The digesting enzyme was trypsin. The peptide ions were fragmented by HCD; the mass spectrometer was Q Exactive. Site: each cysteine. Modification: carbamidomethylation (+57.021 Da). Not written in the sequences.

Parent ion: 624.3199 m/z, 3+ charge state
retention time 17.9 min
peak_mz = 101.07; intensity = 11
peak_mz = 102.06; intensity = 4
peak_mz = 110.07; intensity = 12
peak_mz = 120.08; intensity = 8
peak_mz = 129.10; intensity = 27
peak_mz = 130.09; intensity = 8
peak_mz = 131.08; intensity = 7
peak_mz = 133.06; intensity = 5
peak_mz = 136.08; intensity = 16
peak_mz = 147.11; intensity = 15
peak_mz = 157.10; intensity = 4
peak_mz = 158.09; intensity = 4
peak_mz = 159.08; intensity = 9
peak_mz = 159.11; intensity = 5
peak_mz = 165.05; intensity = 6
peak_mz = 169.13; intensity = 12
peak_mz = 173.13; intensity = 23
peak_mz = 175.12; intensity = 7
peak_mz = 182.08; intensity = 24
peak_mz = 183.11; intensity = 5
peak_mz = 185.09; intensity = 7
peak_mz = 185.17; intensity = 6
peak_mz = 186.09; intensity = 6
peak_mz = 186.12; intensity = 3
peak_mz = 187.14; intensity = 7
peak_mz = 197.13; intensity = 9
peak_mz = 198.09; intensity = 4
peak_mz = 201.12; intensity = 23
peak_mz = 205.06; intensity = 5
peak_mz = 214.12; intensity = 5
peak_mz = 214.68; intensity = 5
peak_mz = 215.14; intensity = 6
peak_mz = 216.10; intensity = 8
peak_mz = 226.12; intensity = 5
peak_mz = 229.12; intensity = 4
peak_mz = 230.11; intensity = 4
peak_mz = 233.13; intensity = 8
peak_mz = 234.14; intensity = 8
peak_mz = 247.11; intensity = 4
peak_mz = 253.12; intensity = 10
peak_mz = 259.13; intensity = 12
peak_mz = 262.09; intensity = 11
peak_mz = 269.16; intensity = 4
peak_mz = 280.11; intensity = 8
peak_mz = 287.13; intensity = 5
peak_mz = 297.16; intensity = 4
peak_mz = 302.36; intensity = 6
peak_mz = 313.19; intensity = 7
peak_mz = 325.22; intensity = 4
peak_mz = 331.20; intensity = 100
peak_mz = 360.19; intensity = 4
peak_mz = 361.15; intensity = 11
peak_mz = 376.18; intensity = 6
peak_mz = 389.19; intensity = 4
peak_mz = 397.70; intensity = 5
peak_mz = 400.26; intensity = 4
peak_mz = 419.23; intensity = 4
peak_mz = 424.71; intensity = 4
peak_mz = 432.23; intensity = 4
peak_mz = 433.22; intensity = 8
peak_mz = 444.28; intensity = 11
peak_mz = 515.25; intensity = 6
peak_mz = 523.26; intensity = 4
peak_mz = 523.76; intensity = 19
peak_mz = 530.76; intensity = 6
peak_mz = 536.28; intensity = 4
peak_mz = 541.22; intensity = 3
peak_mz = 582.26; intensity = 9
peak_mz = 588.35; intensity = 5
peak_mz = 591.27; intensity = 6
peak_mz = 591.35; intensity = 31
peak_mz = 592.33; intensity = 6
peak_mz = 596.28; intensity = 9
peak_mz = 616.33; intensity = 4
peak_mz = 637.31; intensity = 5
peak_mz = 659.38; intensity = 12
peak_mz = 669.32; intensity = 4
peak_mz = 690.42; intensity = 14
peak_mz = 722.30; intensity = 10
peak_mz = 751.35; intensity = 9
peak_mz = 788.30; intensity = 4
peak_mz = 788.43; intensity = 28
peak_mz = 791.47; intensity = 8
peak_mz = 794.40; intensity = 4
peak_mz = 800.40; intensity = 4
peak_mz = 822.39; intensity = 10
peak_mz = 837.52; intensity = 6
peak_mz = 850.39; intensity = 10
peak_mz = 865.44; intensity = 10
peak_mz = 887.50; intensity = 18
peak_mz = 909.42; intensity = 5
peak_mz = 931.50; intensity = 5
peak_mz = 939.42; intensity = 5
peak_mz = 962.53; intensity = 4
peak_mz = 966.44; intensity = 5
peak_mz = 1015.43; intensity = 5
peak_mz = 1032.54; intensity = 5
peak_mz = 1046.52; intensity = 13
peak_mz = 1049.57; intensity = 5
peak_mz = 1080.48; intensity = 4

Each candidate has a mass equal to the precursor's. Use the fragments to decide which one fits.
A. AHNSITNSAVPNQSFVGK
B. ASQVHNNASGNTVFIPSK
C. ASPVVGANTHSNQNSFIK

ASQVHNNASGNTVFIPSK, option B.

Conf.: confident
Ion assignments: 147.11: y1; 234.14: y2; 331.20: y3; 444.28: y4; 591.35: y5; 690.42: y6; 791.47: y7; 962.53: y9; 1049.57: y10; 159.08: b2; 287.13: b3; 523.26: b5; 637.31: b6; 751.35: b7; 376.18: b7++; 822.39: b8; 909.42: b9; 966.44: b10; 1080.48: b11; 591.27: b12++; 129.10: y1-H2O; 130.09: y1-NH3; 313.19: y3-H2O; 157.10: y3-H2O++; 887.50: y8-H2O; 1032.54: y10-NH3; 582.26: b12-H2O++; 131.08: a2; 198.09: int ASG-H2O; 216.10: int ASG; 101.07: imm. Q; 110.07: imm. H; 120.08: imm. F